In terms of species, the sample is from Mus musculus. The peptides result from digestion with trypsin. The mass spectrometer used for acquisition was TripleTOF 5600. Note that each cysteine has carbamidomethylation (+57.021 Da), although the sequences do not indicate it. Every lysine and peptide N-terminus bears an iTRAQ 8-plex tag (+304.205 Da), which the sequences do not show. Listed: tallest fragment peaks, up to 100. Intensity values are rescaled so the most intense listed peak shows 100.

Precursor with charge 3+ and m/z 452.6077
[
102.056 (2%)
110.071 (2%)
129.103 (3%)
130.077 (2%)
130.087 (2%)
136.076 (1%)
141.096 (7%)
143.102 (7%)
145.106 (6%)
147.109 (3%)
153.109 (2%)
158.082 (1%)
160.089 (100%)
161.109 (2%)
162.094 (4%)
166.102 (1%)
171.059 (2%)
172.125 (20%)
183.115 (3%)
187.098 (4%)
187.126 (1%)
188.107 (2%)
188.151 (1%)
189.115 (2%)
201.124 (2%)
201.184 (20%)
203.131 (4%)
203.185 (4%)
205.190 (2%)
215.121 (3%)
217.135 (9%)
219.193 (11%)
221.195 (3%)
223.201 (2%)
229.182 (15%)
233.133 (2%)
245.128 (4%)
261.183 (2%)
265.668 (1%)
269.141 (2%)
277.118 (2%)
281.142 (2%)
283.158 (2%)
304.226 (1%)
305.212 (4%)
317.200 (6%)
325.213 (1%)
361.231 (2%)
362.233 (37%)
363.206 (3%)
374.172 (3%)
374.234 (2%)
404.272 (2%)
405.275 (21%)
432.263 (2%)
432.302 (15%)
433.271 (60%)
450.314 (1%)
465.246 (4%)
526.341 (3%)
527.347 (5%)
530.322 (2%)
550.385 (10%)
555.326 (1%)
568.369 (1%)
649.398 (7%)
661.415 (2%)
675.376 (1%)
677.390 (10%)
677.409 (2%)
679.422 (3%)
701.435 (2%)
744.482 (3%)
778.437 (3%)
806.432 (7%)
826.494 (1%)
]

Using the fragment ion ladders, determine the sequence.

A precursor at m/z 452.6077 with charge 3+ means a neutral mass of 1354.801 Da.

y series, read from the C-terminus, beginning at water plus a proton (19.018):
y2 550.385: +531.367 = perhaps K(+304.21) + V (order unknown)
y3 679.422: +129.037 = E
y4 826.494: +147.072 = F
The last y ion falls 529.31 short of MH+, which corresponds to perhaps P + Q, after taking off the terminal +304.21 (order unknown)

b series | from N-terminus | start H+ (1.007):
b1 362.233: +361.226 = G with the terminal +304.21
b2 433.271: +71.038 = A
b3 530.322: +97.051 = P
b4 677.390: +147.068 = F
b5 806.432: +129.042 = E
The whole peptide (MH+ - H2O) lies 531.37 above the last b ion, matching perhaps K(+304.21) + V (order unknown)

These singly charged ions give only part of the sequence: GAPFE<gap 531.367>.

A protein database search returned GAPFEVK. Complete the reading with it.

531.367 Da is VK[+304.2054], whose residues add up to 531.369.
The whole peptide comes to 1354.807 Da, against 1354.801 measured.

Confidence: 98%
Peak identities: immonium E at 102.056; whole tag at 305.212; b1+ at 362.233; int PFE at 374.172; a2+ at 405.275; b2+ at 433.271; b3+ at 530.322; y2+ at 550.385; a4+ at 649.398; y3-H2O+ at 661.415; b4+ at 677.390; y3+ at 679.422; a5+ at 778.437; b5+ at 806.432; y4+ at 826.494